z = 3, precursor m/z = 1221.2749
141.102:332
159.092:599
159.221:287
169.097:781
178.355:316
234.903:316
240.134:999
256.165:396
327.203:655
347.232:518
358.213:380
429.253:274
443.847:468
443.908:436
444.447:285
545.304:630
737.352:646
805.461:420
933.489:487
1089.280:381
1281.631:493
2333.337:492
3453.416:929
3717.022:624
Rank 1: AALAFAPDDPALQWYPAAMLAQMGDIEGASEILSK - 60%; alternatively other - 40%
Labelled peaks:
141.102:332 <n/a>
159.092:599 <W immonium>
159.221:287 <n/a>
169.097:781 <n/a>
178.355:316 <n/a>
234.903:316 <n/a>
240.134:999 <int PAA>
256.165:396 <b(3)+>
327.203:655 <b(4)+>
347.232:518 <y(3)+>
358.213:380 <n/a>
429.253:274 <n/a>
443.847:468 <n/a>
443.908:436 <n/a>
444.447:285 <n/a>
545.304:630 <b(6)+>
737.352:646 <n/a>
805.461:420 <n/a>
933.489:487 <y(9)+>
1089.280:381 <n/a>
1281.631:493 <b(13)+>
2333.337:492 <n/a>
3453.416:929 <n/a>
3717.022:624 <n/a>

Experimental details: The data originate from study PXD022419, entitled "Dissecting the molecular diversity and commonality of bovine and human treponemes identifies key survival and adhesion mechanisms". Recorded for this sample: material: cell pellet. Protease used: trypsin. Spectra were acquired on Q Exactive.